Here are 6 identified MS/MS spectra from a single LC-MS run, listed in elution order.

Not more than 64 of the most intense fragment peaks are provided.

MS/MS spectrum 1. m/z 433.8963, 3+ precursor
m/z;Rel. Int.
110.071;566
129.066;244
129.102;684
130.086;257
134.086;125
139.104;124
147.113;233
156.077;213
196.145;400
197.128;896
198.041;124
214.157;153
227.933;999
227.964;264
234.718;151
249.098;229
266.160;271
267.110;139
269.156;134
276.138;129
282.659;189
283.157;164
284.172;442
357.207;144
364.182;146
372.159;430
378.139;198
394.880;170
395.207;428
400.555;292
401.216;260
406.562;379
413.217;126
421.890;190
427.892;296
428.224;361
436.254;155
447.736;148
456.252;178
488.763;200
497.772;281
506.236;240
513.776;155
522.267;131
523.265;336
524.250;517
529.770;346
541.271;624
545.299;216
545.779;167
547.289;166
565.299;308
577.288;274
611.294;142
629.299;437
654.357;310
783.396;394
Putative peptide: QIM[+15.9949]KEIQEHK
ID confidence: 99%
Alternative assignments: n/a
Backbone bonds with an ion: 8 of 9; Residues whose order the peaks leave open: Q1-I2
Annotation: 129.102 y1-H2O; 541.271 y4; 110.071 imm H; 524.250 y4-NH3; 284.172 y2; 629.299 b5-NH3; 372.159 b3-NH3; 395.207 y3-H2O; 783.396 y6; 428.224 prec-NH3^3; 529.770 y8^2; 523.265 y4-H2O; 654.357 y5; 427.892 prec-H2O^3; 497.772 y8-CH4SO^2; 577.288 b9^2; 266.160 y2-H2O; 130.086 y1-NH3; 147.113 y1; 249.098 EH-H2O internal; 456.252 y7^2; 214.157 a2; 447.736 y7-NH3^2; 267.110 EH internal; 276.138 M[+15.9949]K internal; 413.217 y3

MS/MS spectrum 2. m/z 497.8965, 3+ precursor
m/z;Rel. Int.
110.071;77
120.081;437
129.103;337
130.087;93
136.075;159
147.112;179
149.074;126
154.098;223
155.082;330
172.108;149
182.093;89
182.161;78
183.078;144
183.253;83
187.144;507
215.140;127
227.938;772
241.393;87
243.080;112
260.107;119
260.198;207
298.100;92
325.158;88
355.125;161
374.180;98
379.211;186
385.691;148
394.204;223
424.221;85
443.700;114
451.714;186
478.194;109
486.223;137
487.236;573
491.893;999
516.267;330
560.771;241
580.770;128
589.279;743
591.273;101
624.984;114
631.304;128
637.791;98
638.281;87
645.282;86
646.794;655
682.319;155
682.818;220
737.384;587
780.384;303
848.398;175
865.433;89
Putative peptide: QADGFADRDHFGR
ID confidence: 99%
Alternative assignments: n/a
Backbone bonds with an ion: 10 of 12; Residues whose order the peaks leave open: F11-R13
Annotation: 491.893 prec-H2O^3; 589.279 y10^2; 646.794 y11^2; 487.236 y8^2; 120.081 imm F; 516.267 y4; 560.771 y9^2; 394.204 y6^2; 682.818 y12^2 iso1; 379.211 y3; 451.714 y7^2; 355.125 b4-NH3; 682.319 y12^2; 172.108 a2; 385.691 y6-NH3^2; 183.078 b2-NH3; 580.770 y10-NH3^2; 631.304 y5; 637.791 y11-H2O^2; 298.100 b3-NH3; 182.093 b2-H2O; 638.281 y11-NH3^2; 110.071 imm H

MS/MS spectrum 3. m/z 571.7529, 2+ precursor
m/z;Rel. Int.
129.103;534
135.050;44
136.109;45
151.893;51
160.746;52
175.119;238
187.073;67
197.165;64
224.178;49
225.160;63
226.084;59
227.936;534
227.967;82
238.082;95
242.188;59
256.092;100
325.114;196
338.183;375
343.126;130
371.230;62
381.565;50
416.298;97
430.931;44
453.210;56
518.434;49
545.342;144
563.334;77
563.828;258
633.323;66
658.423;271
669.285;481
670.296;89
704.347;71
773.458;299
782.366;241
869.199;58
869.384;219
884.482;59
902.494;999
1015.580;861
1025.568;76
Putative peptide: [+42.0106]-GSSSLSEDYR
ID confidence: 99%
Alternative assignments: n/a
Backbone bonds with an ion: 6 of 9; Residues whose order the peaks leave open: G1-S2, S6-E7
Annotation: 669.285 y5; 338.183 y2; 782.366 y6; 175.119 y1; 343.126 b4-H2O; 256.092 b3-H2O; 187.073 b2; 453.210 y3

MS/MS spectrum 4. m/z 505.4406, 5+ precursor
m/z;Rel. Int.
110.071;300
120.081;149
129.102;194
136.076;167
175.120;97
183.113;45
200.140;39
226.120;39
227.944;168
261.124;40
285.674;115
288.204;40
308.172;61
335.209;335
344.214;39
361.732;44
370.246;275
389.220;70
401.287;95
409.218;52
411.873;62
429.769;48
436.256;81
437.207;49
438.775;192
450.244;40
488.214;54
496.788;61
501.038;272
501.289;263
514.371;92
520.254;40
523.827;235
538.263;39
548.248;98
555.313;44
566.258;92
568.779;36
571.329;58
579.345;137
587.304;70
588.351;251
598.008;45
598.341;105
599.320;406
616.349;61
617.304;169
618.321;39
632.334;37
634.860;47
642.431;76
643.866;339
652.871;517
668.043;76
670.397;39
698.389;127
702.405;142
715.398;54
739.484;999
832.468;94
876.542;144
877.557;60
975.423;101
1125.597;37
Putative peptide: YSFHPVEDFPAPEEYKHFQR
ID confidence: 90%
Alternative assignments: n/a
Backbone bonds with an ion: 7 of 19; Residues whose order the peaks leave open: Y1-D8, F9-A11, E13-Y15, F18-Q19
Annotation: 110.071 imm H; 617.304 y9^2; 136.076 imm Y; 120.081 imm F; 975.423 b8; 175.120 y1; 587.304 y4; 411.873 y9^3; 715.398 y5; 488.214 b8^2; 450.244 y3; 568.779 y8^2
Further peaks fit a co-eluting peptide: QVKPYVEEGLHPQIIIR [z=4] - 288.204 y2; 401.287 y3; 514.371 y4; 616.349 b5; 642.431 y5; 739.484 y6; 876.542 y7

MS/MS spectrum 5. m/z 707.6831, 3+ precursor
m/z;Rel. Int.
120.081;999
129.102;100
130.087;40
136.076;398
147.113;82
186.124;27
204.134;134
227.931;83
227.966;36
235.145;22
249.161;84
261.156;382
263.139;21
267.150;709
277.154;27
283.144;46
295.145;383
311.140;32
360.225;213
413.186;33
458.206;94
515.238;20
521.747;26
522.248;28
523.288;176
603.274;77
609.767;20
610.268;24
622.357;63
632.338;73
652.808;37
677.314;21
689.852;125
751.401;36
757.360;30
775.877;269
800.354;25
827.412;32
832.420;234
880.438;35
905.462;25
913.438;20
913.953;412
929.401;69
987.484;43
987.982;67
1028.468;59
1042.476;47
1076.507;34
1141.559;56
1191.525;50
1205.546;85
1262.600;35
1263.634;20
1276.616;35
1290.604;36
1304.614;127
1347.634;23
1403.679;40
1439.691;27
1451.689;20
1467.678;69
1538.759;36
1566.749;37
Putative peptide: FFYLGDDRNIEEVYVGGK
ID confidence: 99%
Alternative assignments: n/a
Backbone bonds with an ion: 14 of 17; Residues whose order the peaks leave open: G5-D6, R8-I10
Annotation: 120.081 imm F; 267.150 a2; 913.953 y16^2; 136.076 imm Y; 295.145 b2; 261.156 y3; 775.877 y14^2; 832.420 y15^2; 360.225 y4; 523.288 y5; 204.134 y2; 689.852 y12^2; 129.102 y1-H2O; 458.206 b3; 249.161 YL-CO internal; 147.113 y1; 632.338 y11^2; 987.982 y17^2 iso1; 622.357 y6; 283.144 FY-CO internal; 987.484 y17^2; 130.087 y1-NH3; 751.401 y7; 880.438 y8; 311.140 FY internal; 186.124 y2-H2O; 277.154 YL internal; 235.145 VY-CO internal; 677.314 b11-NH3^2; 263.139 VY internal

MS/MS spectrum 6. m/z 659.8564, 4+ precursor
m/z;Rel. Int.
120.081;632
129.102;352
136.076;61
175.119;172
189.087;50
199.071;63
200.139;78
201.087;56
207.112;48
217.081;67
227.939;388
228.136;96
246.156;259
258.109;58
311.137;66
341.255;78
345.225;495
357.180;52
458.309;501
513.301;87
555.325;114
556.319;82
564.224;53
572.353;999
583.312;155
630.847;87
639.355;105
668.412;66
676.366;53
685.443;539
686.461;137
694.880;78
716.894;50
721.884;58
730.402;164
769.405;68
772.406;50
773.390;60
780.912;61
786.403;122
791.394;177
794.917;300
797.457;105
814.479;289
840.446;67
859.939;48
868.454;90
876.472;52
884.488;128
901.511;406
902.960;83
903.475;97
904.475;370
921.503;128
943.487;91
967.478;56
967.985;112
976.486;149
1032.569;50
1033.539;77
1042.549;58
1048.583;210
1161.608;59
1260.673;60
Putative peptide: KVLGDYDIKVEQAEFSELNLVAR
ID confidence: 99%
Alternative assignments: n/a
Backbone bonds with an ion: 18 of 22; Residues whose order the peaks leave open: K1-L3, G4-D5, V10-E11
Annotation: 572.353 y5; 120.081 imm F; 685.443 y6; 458.309 y4; 345.225 y3; 901.511 y8; 904.475 b8; 794.917 b14^2; 814.479 y7; 246.156 y2; 1048.583 y9; 791.394 b7; 175.119 y1; 730.402 b13^2; 976.486 b17^2; 884.488 y8-NH3; 786.403 b14-NH3^2; 555.325 y5-NH3; 967.985 b17-NH3^2; 797.457 y7-NH3; 228.136 LN internal; 868.454 b15^2; 513.301 b5; 630.847 b11^2; 902.960 b16-H2O^2; 694.880 b12^2; 341.255 b3; 200.139 LN-CO internal; 217.081 SE internal; 668.412 y6-NH3; 199.071 SE-H2O internal; 136.076 imm Y; 773.390 b7-H2O; 1260.673 b11; 721.884 b13-NH3^2; 258.109 EQ internal; 201.087 AE internal; 967.478 b17-H2O^2; 676.366 b6; 357.180 VEQ internal; 189.087 SE-CO internal; 1032.569 b9; 859.939 b15-NH3^2

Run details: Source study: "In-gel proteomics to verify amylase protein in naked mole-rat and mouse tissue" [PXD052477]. Species in the dataset: Mus musculus and Heterocephalus glaber. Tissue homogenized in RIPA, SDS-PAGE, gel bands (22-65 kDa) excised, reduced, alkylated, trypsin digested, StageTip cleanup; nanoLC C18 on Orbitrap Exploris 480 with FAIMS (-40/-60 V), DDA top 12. Conditions of this sample: extract: in-gel tryptic digest. Proteins were proteolysed with trypsin. Fragmentation by HCD; spectra measured on Orbitrap Exploris 480.